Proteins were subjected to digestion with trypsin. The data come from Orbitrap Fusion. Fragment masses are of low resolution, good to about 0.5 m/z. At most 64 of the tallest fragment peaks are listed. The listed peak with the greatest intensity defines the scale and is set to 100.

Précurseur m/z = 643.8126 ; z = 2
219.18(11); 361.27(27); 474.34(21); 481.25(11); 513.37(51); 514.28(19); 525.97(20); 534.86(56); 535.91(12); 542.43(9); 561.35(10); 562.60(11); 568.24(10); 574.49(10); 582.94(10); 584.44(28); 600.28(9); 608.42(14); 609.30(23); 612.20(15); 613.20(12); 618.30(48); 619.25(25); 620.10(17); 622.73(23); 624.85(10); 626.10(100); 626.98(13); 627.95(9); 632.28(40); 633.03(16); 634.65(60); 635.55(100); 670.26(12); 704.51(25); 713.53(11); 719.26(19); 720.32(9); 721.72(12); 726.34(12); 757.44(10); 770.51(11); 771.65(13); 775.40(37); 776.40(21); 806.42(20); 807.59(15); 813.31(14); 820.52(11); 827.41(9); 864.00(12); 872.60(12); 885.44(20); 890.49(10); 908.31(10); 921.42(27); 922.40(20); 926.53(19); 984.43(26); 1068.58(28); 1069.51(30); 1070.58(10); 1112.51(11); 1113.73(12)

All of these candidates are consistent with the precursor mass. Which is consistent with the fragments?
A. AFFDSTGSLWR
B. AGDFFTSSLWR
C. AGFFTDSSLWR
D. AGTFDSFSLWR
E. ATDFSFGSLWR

AFFDSTGSLWR, choice A. Matched b and y ions per candidate: 17 for A, 8 for B, 9 for C, 8 for D and 9 for E.

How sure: firm
Explained peaks:
y2	361.27
y3	474.34
y4	561.35
y5	618.30
y7	806.42
y8	921.42
y9	1068.58
y9 2+	534.86
y10 2+	608.42
b2	219.18
b4	481.25
b5	568.24
b7	726.34
b8	813.31
b9	926.53
b10	1112.51
precursor-H2O 2+	634.65
y5 13C	619.25
y8 13C	922.40